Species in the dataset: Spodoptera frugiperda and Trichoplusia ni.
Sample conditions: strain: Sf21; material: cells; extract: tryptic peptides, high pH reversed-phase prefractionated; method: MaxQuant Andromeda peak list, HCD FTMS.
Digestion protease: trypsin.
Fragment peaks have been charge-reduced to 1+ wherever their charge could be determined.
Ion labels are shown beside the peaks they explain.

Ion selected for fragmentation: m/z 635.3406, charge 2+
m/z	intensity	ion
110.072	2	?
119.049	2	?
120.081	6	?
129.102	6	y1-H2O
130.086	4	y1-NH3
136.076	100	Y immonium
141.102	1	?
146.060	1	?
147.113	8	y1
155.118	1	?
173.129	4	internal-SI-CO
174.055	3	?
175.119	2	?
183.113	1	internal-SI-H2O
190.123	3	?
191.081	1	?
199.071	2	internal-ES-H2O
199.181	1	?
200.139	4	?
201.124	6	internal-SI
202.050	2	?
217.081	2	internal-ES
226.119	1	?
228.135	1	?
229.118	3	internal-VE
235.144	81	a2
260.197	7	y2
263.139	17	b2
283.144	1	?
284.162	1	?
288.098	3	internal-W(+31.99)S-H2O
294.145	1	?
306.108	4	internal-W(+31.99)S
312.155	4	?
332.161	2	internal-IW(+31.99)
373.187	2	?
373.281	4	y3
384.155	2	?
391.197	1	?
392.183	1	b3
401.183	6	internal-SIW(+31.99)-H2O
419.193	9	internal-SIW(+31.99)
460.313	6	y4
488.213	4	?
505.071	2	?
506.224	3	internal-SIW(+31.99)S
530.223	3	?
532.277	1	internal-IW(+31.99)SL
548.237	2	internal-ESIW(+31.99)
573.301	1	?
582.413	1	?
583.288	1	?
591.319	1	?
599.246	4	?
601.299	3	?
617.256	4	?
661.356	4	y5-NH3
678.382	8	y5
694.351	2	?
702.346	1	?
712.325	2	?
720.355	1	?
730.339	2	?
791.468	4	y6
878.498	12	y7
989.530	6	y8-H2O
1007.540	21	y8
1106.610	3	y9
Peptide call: YVESIW(+31.99)SLLK (90%)
Modified residues: dioxidation on W6 | Chemical formula: C60H92N12O18 | Error: +1.1 ppm | Matched intensity: 81% | Neutral mass: 1268.667 Da | Stretches of unproven order: none